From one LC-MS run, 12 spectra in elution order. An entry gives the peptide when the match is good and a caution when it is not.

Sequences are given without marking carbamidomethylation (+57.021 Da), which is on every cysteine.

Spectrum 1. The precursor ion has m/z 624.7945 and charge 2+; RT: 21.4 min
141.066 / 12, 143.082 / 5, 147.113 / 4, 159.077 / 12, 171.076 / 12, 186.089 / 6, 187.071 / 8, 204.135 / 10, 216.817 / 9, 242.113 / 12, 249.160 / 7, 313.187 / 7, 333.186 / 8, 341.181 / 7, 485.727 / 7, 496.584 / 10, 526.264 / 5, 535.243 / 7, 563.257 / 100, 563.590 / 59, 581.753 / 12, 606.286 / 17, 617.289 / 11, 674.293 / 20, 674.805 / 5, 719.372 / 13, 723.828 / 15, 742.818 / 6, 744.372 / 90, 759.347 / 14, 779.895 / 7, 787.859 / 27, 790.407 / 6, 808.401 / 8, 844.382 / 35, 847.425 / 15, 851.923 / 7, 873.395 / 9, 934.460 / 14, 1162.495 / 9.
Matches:
1) GGAESGALASDGTR | very likely, 90%
Peak assignments: 186.089: b3+, 333.186: y3+, 535.243: y5+, 606.286: y6+, 719.372: y7+, 790.407: y8+, 847.425: y9+, 934.460: y10+

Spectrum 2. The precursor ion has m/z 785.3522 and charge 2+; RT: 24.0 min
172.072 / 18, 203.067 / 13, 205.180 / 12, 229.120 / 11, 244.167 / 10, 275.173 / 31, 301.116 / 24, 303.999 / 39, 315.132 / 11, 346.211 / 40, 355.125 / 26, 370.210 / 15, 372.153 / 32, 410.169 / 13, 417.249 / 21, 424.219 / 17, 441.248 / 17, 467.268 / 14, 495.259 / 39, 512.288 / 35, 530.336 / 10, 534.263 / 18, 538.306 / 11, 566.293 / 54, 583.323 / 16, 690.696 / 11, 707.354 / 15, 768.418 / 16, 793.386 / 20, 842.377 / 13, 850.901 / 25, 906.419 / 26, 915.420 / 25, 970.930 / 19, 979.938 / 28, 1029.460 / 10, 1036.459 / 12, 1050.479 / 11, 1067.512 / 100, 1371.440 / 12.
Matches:
1) GNEAMPSHDLNEQK | very likely, 90%
Peak assignments: 172.072: b2+, 275.173: y2+, 301.116: b3+, 315.132: NEA internal, 355.125: b4-NH3+, 372.153: b4+, 534.263: y9++, 1067.512: y9+

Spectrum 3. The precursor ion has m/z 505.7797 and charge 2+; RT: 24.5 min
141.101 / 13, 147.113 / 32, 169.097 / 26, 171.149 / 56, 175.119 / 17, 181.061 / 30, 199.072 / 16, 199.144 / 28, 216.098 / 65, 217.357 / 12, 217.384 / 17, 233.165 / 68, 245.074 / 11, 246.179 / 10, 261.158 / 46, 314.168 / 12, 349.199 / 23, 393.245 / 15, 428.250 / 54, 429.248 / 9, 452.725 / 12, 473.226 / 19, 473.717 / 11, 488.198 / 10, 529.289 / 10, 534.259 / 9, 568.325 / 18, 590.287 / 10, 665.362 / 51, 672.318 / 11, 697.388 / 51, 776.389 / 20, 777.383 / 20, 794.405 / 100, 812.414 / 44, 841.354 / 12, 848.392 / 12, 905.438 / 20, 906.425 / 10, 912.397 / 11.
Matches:
1) VVDPATPPSK | near certain, 99%
Peak assignments: 141.101: PA-CO internal, 147.113: y1+, 169.097: PA internal, 171.149: a2+, 199.144: b2+, 314.168: b3+, 349.199: y7++, 428.250: y4+, 697.388: y7+, 794.405: y8-H2O+, 812.414: y8+

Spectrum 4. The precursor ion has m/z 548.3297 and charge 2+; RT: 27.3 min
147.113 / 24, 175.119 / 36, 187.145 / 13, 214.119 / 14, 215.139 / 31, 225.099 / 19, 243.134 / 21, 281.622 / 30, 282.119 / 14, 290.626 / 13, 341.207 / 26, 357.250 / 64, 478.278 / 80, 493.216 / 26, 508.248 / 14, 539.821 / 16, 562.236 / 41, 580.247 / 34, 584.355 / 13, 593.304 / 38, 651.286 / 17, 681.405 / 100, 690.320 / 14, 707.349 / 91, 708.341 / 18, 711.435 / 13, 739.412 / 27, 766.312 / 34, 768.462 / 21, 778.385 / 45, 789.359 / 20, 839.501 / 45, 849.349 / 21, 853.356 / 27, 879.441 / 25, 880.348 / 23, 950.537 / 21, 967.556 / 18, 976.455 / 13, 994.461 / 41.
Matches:
1) KQAGPASVPLK | near certain, 99%
Peak assignments: 147.113: y1+, 357.250: y3+, 539.821: p-NH3++, 711.435: y7+, 739.412: b8+, 768.462: y8+, 839.501: y9+, 950.537: y10-NH3+, 967.556: y10+
Probable second peptide in the scan: HSGPNSADTANDGFVR [z=3] - 175.119: y1+, 225.099: b2+, 282.119: b3+, 478.278: y4+, 493.216: b5+, 580.247: b6+, 593.304: y5+, 651.286: b7+, 707.349: y6+, 766.312: b8+, 778.385: y7+, 994.461: y9+

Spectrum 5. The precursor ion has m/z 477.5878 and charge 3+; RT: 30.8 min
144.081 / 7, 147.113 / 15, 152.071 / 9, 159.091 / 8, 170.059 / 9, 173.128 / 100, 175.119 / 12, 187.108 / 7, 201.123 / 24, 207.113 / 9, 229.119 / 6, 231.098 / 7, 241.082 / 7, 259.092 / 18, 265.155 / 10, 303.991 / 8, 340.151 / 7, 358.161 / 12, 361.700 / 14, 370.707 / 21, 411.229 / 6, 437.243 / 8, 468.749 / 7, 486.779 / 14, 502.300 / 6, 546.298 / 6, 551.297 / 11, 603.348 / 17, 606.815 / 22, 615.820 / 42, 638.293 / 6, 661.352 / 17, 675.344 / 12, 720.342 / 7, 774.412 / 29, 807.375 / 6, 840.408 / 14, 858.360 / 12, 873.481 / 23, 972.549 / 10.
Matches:
1) TVEEVVVERNEK | near certain, 99%
Peak assignments: 147.113: y1+, 173.128: a2+, 201.123: b2+, 229.119: VE internal, 231.098: EE-CO internal, 241.082: EE-H2O internal, 259.092: EE internal, 340.151: VEE-H2O internal, 358.161: VEE internal, 437.243: y7++, 486.779: y8++, 546.298: y4+, 551.297: y9++, 606.815: y10-H2O++, 615.820: y10++, 675.344: y5+, 774.412: y6+, 873.481: y7+, 972.549: y8+

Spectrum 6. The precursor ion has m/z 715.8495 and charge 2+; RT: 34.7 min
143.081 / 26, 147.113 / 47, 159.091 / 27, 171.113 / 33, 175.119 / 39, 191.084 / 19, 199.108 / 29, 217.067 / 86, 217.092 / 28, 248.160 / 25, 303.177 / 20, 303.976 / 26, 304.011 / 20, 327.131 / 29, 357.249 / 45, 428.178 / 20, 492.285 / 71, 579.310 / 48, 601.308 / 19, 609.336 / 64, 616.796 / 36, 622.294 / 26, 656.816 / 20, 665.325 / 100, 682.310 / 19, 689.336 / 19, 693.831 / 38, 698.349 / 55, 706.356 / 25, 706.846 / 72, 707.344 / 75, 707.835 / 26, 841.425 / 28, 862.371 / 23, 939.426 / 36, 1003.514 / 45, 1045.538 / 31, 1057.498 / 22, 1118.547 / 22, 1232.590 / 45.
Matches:
1) TPNDSTVHSPFTK | near certain, 99%
Peak assignments: 147.113: y1+, 171.113: a2+, 199.108: b2+, 248.160: y2+, 327.131: PND internal, 428.178: b4+, 492.285: y4+, 579.310: y5+, 616.796: y11++, 656.816: y12-NH3++, 665.325: y12++, 706.846: p-H2O++, 707.344: p-NH3++, 939.426: b9+, 1003.514: y9+, 1118.547: y10+, 1232.590: y11+

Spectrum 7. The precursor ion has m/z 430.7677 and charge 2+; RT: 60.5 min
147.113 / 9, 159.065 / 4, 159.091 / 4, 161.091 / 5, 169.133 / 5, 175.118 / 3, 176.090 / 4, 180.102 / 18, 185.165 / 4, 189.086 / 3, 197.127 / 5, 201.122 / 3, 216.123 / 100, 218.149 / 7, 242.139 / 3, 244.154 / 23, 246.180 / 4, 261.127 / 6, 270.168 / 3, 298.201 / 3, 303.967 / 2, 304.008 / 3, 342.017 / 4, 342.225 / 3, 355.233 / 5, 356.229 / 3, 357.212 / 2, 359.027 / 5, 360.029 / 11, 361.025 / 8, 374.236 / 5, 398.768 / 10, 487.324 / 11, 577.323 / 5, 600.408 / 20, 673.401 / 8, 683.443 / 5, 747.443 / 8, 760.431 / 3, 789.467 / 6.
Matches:
1) LM[+15.9949]LLQVK | near certain, 99%
Peak assignments: 147.113: y1+, 197.127: b2-CH4SO+, 246.180: y2+, 261.127: b2+, 356.229: y3-H2O+, 357.212: y3-NH3+, 374.236: y3+, 398.768: p-CH4SO++, 487.324: y4+, 600.408: y5+, 683.443: y6-CH4SO+, 747.443: y6+

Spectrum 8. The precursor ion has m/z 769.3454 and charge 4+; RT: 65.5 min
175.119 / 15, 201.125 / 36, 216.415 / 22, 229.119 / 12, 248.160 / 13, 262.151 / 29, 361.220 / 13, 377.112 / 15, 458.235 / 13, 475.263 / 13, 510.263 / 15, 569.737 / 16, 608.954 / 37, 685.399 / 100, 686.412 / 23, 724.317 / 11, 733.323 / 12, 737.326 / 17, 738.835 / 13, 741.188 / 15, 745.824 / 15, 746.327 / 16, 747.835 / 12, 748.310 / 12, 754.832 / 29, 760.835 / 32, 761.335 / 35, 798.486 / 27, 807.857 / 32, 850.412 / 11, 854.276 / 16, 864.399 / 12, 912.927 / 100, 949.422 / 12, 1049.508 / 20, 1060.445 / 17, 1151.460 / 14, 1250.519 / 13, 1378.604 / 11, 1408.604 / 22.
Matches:
1) DISTSKDEDCVPLGGECHEDDINELVK | toss-up, 60%
Peak assignments: 201.125: a2+, 229.119: b2+, 608.954: y16+++, 807.857: y14++, 864.399: y15++, 912.927: y16++, 949.422: y25+++, 1151.460: b10+, 1250.519: b11+

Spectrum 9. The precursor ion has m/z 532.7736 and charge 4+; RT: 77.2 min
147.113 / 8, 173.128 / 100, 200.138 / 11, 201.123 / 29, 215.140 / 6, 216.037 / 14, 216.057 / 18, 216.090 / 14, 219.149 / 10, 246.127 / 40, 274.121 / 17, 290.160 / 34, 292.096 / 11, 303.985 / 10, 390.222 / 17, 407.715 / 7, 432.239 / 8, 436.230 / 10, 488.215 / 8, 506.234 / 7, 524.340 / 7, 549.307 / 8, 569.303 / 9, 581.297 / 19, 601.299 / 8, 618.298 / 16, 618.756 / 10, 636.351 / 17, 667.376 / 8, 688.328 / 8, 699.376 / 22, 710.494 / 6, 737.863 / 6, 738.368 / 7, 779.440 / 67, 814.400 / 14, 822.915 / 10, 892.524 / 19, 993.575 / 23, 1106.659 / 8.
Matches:
1) CILPGLVDAHTHPVWAGER | very likely, 90%
Peak assignments: 246.127: a2+, 274.121: b2+, 407.715: y7++, 581.297: y16+++, 618.298: y5+, 636.351: b6-H2O+, 688.328: y12++, 737.863: y13++, 738.368: y13++ isotope, 814.400: y15-NH3++, 822.915: y15++
Probable second peptide in the scan: SLSGM[+15.9949]LTLPLHVGEK [z=3] - 147.113: y1+, 201.123: b2+, 569.303: y5+, 779.440: y7+, 892.524: y8+, 993.575: y9+, 1106.659: y10+

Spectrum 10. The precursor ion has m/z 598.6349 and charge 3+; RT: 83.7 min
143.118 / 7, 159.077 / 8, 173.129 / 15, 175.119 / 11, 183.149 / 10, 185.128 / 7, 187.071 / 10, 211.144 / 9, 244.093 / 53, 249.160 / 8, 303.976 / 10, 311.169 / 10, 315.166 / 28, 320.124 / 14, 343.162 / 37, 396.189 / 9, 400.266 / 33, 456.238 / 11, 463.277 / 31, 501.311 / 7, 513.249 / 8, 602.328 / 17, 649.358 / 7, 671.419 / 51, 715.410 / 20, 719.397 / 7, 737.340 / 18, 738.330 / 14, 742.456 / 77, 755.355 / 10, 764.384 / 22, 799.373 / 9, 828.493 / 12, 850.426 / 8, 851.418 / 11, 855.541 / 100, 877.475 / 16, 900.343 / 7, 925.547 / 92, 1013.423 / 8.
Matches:
1) ASNNDLNVATHFLLQH | toss-up, 60%
Peak assignments: 159.077: b2+, 877.475: y7-H2O+
Probable second peptide in the scan: DAGVIAGLNVLR [z=2] - 175.119: y1+, 187.071: b2+, 244.093: b3+, 343.162: b4+, 501.311: y4+, 671.419: y6+, 742.456: y7+, 855.541: y8+

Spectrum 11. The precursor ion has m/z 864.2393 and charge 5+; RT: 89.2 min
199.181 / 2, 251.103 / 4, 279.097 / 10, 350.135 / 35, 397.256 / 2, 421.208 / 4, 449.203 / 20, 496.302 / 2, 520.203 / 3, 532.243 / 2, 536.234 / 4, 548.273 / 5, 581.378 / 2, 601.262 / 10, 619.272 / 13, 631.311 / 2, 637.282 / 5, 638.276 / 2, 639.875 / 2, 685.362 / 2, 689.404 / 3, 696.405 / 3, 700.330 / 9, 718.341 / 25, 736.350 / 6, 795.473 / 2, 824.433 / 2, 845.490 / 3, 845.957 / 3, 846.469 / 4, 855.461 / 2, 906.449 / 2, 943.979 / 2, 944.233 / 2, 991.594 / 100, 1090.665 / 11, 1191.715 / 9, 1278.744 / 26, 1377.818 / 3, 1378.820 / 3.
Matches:
1) VTHHAPPLLFDLSRDPSEAHALTPDTEPSFHQVVETVAR | toss-up, 60%
Peak assignments: 685.362: y12++, 906.449: y16++
Probable second peptide in the scan: DYAVSTVPVVDALHLK [z=2] - 279.097: b2+, 350.135: b3+, 397.256: y3+, 449.203: b4+, 536.234: b5+, 581.378: y5+, 637.282: b6+, 696.405: y6+, 736.350: b7+, 795.473: y7+, 991.594: y9+, 1090.665: y10+, 1191.715: y11+, 1278.744: y12+, 1377.818: y13+

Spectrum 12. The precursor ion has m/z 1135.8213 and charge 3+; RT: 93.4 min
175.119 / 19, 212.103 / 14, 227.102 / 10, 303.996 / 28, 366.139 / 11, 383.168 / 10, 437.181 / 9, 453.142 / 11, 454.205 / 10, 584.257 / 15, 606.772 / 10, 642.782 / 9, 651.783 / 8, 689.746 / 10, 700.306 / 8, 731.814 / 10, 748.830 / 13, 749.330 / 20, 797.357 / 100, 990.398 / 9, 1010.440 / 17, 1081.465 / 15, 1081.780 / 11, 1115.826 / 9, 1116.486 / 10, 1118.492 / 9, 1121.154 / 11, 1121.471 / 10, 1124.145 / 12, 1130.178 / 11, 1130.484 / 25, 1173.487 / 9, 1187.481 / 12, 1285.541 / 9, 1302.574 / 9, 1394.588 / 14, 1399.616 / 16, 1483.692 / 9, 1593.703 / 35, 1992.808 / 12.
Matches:
1) CEYLM[+15.9949]ELMTPAACPEPPPEYPVEGDHDEL | toss-up, 50%
2) CEYLMELM[+15.9949]TPAACPEPPPEYPVEGDHDEL | toss-up, 40%
Peak assignments for the leading candidate: 227.102: PE internal, 453.142: b3+, 642.782: y11-H2O++, 651.783: y11++, 700.306: y12++, 748.830: y13++, 749.330: y13++ isotope, 797.357: y14++, 1010.440: y9+, 1173.487: y10+, 1187.481: b9+, 1302.574: y11+, 1399.616: y12+, 1593.703: y14+

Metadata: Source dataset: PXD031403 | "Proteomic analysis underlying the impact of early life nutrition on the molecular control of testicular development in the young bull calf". The sample comes from Bos taurus. Recorded for this sample: material: testes parenchyma. Enzyme: trypsin. Fragmentation by HCD; spectra measured on Q Exactive.